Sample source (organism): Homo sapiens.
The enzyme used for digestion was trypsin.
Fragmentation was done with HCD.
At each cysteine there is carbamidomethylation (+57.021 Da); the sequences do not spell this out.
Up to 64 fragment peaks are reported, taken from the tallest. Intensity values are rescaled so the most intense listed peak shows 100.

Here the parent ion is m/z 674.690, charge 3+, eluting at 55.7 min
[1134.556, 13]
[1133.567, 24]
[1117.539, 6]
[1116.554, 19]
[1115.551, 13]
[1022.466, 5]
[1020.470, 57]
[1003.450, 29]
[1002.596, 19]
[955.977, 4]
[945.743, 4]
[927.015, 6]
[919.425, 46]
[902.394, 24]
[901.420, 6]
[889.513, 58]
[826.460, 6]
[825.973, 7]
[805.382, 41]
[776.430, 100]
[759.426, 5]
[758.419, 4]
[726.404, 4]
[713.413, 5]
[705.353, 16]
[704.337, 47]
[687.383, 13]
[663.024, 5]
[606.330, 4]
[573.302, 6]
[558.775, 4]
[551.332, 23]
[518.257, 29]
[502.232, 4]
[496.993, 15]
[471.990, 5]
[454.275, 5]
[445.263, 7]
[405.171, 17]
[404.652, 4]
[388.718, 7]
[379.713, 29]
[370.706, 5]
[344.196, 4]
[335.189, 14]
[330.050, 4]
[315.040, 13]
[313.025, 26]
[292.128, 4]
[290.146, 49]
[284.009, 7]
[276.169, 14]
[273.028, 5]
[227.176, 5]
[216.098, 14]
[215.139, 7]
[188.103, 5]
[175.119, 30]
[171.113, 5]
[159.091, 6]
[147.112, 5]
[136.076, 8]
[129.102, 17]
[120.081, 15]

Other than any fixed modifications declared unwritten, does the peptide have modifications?
Yes, as follows: acetylation on the N-terminus.

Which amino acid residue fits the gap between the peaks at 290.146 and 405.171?
The spacing comes out at 115.025. That corresponds to aspartate (D), residue mass 115.027.

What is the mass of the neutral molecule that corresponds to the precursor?
M = (m/z − 1.00728) × 3 = 2021.048 Da.

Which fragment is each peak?
y1 (175.119) | y2 (290.146) | y3 (405.171) | y4 (518.257) | y5 (704.337) | y6 (805.382) | y7 (919.425) | y8 (1020.470) | y9 (1133.567) | b1 (171.113) | b7 (776.430) | b7++ (388.718) | b8 (889.513) | b8++ (445.263) | b9 (1002.596) | y7-H2O (901.420) | y7-NH3 (902.394) | y8-NH3 (1003.450) | y8-NH3++ (502.232) | y9-H2O (1115.551) | b6-H2O (687.383) | b6-H2O++ (344.196) | b7-H2O (758.419) | b7-H2O++ (379.713) | internal-TN-CO (188.103) | internal-LT (215.139) | internal-TN (216.098) | internal-IL (227.176) | immonium F (120.081) | immonium W (159.091)

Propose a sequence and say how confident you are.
{"[+42.0106]-KKGFTTAILTNTWLDDR": "98%"}

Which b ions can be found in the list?
b1, b7, b8 and b9.

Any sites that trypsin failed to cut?
Cleavage was missed after K1 and K2, for a total of 2.

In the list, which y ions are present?
y1, y2, y3, y4, y5, y6, y7, y8 and y9.